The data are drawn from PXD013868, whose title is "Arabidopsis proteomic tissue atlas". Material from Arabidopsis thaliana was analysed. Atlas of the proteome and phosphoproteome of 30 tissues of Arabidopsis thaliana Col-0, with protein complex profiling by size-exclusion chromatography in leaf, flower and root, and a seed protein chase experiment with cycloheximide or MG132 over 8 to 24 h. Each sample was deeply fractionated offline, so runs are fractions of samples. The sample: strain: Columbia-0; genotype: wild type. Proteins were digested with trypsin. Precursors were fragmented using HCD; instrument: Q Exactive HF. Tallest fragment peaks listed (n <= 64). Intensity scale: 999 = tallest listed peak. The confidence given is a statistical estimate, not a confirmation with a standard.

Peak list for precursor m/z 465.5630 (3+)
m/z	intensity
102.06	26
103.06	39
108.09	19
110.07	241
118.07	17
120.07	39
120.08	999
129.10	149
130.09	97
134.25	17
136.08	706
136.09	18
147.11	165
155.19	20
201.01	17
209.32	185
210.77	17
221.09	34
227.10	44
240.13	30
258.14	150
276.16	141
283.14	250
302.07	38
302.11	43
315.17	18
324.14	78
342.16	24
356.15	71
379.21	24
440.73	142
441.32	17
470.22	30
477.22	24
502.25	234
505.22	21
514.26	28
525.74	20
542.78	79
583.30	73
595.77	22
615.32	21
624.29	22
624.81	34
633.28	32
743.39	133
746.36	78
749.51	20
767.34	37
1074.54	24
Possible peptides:
  FYGFHGAIPEEK 99%
Modified residues: none | Molecular formula: C67H91N15O18 | Error: +0.4 ppm | Matched intensity: 78% | Backbone bonds with an ion: 7 of 11 | Observed mass: 1393.667 Da | Order not shown by the fragments: F1-Y2, G6-I8, P9-E10
Identified fragments:
102.06,immonium E
110.07,immonium H
120.08,immonium F
129.10,y_1-H2O
130.09,y_1-NH3
136.08,immonium Y
147.11,y_1
221.09,internal YG
227.10,internal PE
258.14,y_2-H2O
276.16,y_2
283.14,a_2
342.16,internal GFH
356.15,internal PEE
379.21,internal HGAI
440.73,y_8(2+)
502.25,y_4
505.22,internal YGFH
514.26,y_9(2+)
542.78,y_10(2+)
743.39,y_7